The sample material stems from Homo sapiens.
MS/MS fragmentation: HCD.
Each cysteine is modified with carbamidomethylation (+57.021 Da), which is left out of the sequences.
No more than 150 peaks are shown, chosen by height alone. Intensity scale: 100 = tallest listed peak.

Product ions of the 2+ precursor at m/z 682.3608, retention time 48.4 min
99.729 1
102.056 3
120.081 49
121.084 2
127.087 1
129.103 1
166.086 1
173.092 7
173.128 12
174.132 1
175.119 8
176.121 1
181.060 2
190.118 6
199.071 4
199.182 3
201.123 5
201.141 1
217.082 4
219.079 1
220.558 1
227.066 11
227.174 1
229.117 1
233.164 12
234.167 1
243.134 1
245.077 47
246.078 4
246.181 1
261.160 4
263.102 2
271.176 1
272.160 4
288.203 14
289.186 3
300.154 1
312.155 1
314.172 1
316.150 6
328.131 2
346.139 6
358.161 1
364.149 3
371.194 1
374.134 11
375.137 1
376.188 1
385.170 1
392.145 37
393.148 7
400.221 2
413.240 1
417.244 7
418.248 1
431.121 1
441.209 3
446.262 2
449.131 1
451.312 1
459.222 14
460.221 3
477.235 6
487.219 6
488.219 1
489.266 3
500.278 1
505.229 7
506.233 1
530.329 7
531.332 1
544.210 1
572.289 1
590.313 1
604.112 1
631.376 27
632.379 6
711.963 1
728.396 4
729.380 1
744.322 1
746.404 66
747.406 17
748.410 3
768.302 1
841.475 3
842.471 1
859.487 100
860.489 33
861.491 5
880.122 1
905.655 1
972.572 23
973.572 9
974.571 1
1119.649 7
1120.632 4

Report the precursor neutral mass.
Computed: 1362.707 Da. Method: (m/z − 1.00728) × 2.

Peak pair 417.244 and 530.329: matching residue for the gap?
The gap is 113.085, which matches leucine or isoleucine (L/I), residue mass 113.084.

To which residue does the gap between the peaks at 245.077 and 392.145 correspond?
The interval measures 147.068 and matches phenylalanine (F), residue mass 147.068.

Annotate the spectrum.
a1 = 102.056; imm. F = 120.081; imm. F M+1 = 121.084; y1 = 175.119; y1 M+1 = 176.121; internal II-28 = 199.182; internal ID-28 = 201.123; a2 = 217.082; b2-18 = 227.066; internal II = 227.174; internal ID = 229.117; internal FI-28 = 233.164; internal FI-28 M+1 = 234.167; internal LE = 243.134; b2 = 245.077; b2 M+1 = 246.078; internal FI = 261.160; internal DF = 263.102; y2-17 = 271.176; y2 = 288.203; a3 = 364.149; b3-18 = 374.134; b3-18 M+1 = 375.137; internal DFI = 376.188; b3 = 392.145; b3 M+1 = 393.148; y3-17 = 400.221; y3 = 417.244; y3 M+1 = 418.248; a4 = 477.235; b4-18 = 487.219; b4-18 M+1 = 488.219; b4 = 505.229; b4 M+1 = 506.233; y4 = 530.329; y4 M+1 = 531.332; y5 = 631.376; y5 M+1 = 632.379; y6-18 = 728.396; y6-17 = 729.380; y6 = 746.404; y6 M+1 = 747.406; y6 M+2 = 748.410; y7-18 = 841.475; y7-18 M+1 = 842.471; y7 = 859.487; y7 M+1 = 860.489; y7 M+2 = 861.491; y8 = 972.572; y8 M+1 = 973.572; y8 M+2 = 974.571; y9 = 1119.649

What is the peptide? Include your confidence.
EDFIIDTLELR
Confidence in the match: 0.99

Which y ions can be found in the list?
y1, y2, y3, y4, y5, y6, y7, y8 and y9.